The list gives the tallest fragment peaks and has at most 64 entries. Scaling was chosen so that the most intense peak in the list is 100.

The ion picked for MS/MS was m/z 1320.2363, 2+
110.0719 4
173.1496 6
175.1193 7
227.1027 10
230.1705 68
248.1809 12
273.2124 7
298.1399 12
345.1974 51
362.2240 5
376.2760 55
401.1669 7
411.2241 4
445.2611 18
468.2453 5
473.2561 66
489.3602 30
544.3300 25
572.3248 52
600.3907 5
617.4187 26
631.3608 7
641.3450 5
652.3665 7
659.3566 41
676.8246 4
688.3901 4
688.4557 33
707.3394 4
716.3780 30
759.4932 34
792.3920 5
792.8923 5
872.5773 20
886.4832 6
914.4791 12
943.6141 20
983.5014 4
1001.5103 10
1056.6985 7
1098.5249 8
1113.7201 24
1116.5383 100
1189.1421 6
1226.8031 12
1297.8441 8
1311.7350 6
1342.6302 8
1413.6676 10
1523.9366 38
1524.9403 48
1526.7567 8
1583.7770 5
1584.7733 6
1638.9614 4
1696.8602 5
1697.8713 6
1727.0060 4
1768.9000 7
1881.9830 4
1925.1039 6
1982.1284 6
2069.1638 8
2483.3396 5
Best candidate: [TMT6plex]-DQVSGPTSDPEALGLALAAQLK[TMT6plex], probability 0.99
Elemental formula: C110[13C]8H197N27[15N]2O38 | Calculated mass: 2638.4583 Da | Backbone bonds with an ion: 19 of 21 | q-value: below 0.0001 | Observed mass: 2638.458 Da
Explained peaks:
1116.54	b9
230.17	intact tag
473.26	b2
376.28	y1
572.32	b3
345.20	b1
1524.94	y13 isotope
659.36	b4
1523.94	y13
759.49	y5
688.46	y4
489.36	y2
716.38	b5
617.42	y3
544.33	a3
1113.72	y9
872.58	y6
943.61	y7
445.26	a2
1226.80	y10
914.48	b7
298.14	internal-PEA
227.10	internal-PE
1001.51	b8
1413.67	b12
1297.84	y11
1098.52	b9-18
1526.76	b13
1342.63	b11
631.36	a4
1056.70	y8
401.17	internal-PTSD
1584.77	b14 isotope
1697.87	b15 isotope
886.48	a7
1311.74	p-17(2+)
1583.78	b14
600.39	y3-17
1696.86	b15
468.25	internal-PEALG
641.35	b4-18
1638.96	y14
411.22	internal-PEAL
983.50	b8-18

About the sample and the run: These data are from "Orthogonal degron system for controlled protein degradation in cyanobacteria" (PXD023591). Sample: Synechococcus elongatus PCC 7942 = FACHB-805. Experimental condition: strain: PCC 7942; method: TMT labelling, nanoLC-MS/MS Q Exactive HF-X, HCD DDA; mixed conditions: uninduced, 2 h induced, 4 h induced degron system (3 replicates each). The enzyme used for digestion was trypsin.